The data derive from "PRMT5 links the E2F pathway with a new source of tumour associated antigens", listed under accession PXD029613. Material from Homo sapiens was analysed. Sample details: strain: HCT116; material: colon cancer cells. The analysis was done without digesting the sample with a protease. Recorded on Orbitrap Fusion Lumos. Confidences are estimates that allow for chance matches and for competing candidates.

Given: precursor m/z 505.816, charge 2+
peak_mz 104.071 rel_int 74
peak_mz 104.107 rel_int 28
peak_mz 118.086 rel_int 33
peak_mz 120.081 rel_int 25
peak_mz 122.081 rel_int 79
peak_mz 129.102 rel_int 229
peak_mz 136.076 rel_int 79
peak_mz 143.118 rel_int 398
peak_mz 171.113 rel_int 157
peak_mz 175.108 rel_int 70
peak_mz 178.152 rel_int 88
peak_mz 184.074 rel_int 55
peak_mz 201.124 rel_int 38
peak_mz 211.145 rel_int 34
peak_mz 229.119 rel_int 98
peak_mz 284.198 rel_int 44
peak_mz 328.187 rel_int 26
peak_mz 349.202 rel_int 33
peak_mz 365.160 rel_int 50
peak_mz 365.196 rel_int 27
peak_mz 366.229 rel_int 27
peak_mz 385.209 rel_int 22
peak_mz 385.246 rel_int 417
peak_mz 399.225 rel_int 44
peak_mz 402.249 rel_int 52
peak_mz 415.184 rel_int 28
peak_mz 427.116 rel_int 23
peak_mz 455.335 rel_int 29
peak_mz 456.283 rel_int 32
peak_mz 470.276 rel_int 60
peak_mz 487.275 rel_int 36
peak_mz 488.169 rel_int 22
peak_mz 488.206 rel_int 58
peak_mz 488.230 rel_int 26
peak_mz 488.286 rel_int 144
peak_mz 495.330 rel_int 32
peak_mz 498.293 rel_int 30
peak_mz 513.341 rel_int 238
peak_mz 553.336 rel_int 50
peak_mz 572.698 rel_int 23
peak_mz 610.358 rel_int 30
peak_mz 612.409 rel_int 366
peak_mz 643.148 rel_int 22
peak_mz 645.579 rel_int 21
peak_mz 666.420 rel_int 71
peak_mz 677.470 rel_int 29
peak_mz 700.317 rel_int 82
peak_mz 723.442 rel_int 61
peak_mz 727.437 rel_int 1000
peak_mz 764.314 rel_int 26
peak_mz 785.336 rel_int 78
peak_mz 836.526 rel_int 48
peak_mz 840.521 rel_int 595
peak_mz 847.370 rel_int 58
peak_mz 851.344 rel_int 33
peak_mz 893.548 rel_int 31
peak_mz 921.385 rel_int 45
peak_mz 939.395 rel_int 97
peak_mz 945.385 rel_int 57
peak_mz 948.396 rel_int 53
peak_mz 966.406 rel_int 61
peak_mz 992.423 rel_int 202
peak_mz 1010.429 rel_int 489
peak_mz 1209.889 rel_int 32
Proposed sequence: GLIDVKPLGV
Conf.: very strong, 99%
PTMs: none | Molecular formula: C47H83N11O13 | Calculated mass: 1009.6172 Da | Share of listed intensity explained: 57% | Cleavages seen: 8 of 9 | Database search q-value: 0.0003 | Protein match: Ubiquitin-like domain-containing CTD phosphatase 1 (UBLCP1, Q8WVY7) | Residues: 225-234 | Observed mass: 1009.617 Da | Order not fixed by the main ion series: G1-L2
Peak annotations:
727.437 y7+
840.521 y8+
385.246 y4+
143.118 a2+
612.409 y6+
513.341 y5+
171.113 b2+
229.119 ID internal
175.108 y2+
723.442 b7+
836.526 b8+
284.198 b3+
399.225 b4+
201.124 ID-CO internal
211.145 PL internal
118.086 y1+
456.283 IDVK internal
893.548 b9+
498.293 b5+
328.187 IDV internal